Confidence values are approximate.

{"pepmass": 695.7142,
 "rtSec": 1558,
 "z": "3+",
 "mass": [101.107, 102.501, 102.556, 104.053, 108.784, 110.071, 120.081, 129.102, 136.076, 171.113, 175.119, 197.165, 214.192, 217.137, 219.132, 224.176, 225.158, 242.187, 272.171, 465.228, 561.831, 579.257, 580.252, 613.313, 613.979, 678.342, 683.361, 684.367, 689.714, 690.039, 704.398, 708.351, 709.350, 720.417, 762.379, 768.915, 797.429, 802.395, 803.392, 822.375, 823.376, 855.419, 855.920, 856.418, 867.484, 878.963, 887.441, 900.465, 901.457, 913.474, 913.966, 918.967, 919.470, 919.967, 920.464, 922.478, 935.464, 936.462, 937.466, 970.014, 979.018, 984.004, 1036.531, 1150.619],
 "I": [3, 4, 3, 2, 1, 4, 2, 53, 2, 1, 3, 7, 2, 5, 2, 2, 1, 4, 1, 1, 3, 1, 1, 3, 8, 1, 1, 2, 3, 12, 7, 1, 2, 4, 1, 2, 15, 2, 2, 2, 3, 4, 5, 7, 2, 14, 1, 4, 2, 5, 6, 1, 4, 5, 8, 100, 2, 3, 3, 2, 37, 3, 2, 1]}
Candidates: {"KISYGEGVERVFPLHTPR": 0.99}
Mods: none
Molecular formula: C95H149N27O26
Monoisotopic mass: 2084.1167 Da
Precursor mass error: +1.9 ppm
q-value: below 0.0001
Assignments: y1 at 175.12 | y2 at 272.17 | y6 at 720.42 | y7 at 867.48 | y9++ at 561.83 | y12++ at 704.40 | y13++ at 768.92 | y14++ at 797.43 | y15++ at 878.96 | y16++ at 922.48 | y17++ at 979.02 | b2 at 242.19 | b6 at 678.34 | b12++ at 683.36 | y16-H2O++ at 913.47 | y16-NH3++ at 913.97 | y17-H2O++ at 970.01 | b2-H2O at 224.18 | b2-NH3 at 225.16 | a1 at 101.11 | a2 at 214.19 | p-H2O+++ at 689.71 | p-NH3+++ at 690.04 | H immonium at 110.07 | F immonium at 120.08 | Y immonium at 136.08

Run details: Biological source: Akkermansia muciniphila ATCC BAA-835. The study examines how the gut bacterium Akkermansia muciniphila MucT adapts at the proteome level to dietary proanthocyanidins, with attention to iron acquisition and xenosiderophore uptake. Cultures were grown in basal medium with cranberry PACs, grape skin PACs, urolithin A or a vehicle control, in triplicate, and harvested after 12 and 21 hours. Recorded for this sample: strain: MucT (ATCC BAA-835); material: cells; medium: basal medium; treatment: vehicle control; time: 12 h. The peptides result from digestion with trypsin. The instrument in this experiment was Orbitrap Exploris 480; ions were fragmented by HCD.